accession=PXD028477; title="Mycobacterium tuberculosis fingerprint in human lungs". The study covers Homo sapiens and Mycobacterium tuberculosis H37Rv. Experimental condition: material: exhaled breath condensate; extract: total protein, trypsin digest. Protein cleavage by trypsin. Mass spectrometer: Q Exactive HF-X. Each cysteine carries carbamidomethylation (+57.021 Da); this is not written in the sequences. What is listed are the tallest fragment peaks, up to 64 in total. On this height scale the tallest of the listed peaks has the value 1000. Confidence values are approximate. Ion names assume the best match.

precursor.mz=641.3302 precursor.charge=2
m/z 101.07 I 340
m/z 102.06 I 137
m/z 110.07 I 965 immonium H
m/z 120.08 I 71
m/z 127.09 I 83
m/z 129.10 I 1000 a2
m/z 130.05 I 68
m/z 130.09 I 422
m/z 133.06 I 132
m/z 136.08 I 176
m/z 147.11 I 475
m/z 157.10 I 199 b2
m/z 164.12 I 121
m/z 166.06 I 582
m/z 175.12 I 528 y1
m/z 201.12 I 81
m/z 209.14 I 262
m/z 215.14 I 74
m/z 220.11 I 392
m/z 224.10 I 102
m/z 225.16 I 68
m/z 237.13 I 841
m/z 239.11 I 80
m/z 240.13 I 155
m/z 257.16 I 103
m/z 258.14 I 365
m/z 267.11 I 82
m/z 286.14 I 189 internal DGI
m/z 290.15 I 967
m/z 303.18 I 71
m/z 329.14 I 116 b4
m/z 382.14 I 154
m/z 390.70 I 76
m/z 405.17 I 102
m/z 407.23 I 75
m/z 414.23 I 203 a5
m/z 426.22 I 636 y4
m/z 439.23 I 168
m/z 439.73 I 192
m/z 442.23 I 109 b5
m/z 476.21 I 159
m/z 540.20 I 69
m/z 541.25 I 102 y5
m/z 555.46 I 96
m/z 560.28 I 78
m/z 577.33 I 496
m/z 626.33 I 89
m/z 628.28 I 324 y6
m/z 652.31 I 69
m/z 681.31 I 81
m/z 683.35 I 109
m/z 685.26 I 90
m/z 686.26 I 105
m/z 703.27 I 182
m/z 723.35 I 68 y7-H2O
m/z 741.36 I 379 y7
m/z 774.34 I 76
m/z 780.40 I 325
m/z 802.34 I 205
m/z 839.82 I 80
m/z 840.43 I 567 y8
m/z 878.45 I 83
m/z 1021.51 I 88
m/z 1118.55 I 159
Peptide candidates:
1. GVDGIVLSN(deam)HGGR: 0.98
Monoisotopic mass: 1280.6473 Da
Precursor mass error: -1.1 ppm
Matched intensity: 36%
Backbone bonds with an ion: 8 of 12
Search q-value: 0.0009
Protein match: Putative L-lactate dehydrogenase (lldD, P9WND5)
Residues: 292-304
Organism: Mycobacterium tuberculosis
Observed mass: 1280.646 Da
Order not shown by the fragments: G1-V2, D3-G4, H10-G12